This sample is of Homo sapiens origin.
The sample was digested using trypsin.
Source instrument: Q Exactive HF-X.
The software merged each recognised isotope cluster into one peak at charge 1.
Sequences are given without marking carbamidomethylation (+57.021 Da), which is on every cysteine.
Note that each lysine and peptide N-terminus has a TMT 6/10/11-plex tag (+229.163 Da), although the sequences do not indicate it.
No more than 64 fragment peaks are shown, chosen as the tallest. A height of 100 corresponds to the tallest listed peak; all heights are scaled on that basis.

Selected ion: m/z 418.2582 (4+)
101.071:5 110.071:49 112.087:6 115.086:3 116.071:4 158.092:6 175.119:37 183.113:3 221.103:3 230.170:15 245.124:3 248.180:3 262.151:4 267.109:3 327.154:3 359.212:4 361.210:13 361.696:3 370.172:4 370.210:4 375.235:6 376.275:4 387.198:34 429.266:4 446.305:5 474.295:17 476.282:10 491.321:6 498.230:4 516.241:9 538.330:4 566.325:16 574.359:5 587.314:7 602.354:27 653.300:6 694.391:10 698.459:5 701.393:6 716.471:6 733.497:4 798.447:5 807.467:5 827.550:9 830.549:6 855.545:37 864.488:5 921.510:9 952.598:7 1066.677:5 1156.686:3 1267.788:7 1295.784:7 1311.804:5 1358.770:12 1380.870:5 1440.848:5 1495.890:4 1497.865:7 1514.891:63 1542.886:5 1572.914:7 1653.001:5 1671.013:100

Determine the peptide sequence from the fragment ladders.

The precursor at m/z 418.2582 with charge 4+ has a neutral mass of 1669.004 Da.

Start at 19.018 (water plus a proton) and follow the y series from the C-terminus:
y1 175.119: +156.101 = R
y2 262.151: +87.032 = S
y3 375.235: +113.084 = L/I
y4 476.282: +101.047 = T
y6 701.393: +225.111 = a mass that would fit P + Q
y7 798.447: +97.054 = P
y9 1311.804: +513.357 = a mass that would fit K(+229.16) + R
Intact peptide (MH+) less the final y ion: 358.21 = E with the terminal +229.16

In the b series, reading runs from the N-terminus and begins at a proton (1.007):
b1 359.212: +358.205 = E with the terminal +229.16
b2 716.471: +357.259 = K(+229.16)
b(n) 1066.677: +350.206 = a gap, not read here
b(n) 1295.784: +229.107 = a mass that would fit Q + T
b(n) 1495.890: +200.106 = a mass that would fit L/I + S, or T + V
Between the last b ion and the whole peptide (MH+ - H2O): 156.11 = R

The complement of y 798.447 lies 156.10 from b 716.471: R
The complement of y 701.393 lies 97.05 from b 1066.677: P
The complement of y 476.282 lies 128.06 from b 1066.677: Q

Calculated mass 1669.004 Da; matched peptide EKRPPQTLSR. The mass differences alone cannot distinguish L from I.

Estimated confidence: 99%
Peaks accounted for:
* 101.071 = immonium Q
* 112.087 = immonium R-NH3
* 158.092 = y1-NH3
* 175.119 = y1
* 230.170 = cleaved tag
* 245.124 = y2-NH3
* 262.151 = y2
* 359.212 = b1
* 375.235 = y3
* 476.282 = y4
* 587.314 = y5-NH3
* 698.459 = b2-H2O
* 701.393 = y6
* 716.471 = b2
* 798.447 = y7
* 855.545 = b3-NH3
* 952.598 = b4-NH3
* 1066.677 = b5
* 1267.788 = a7
* 1295.784 = b7
* 1311.804 = y9
* 1495.890 = b9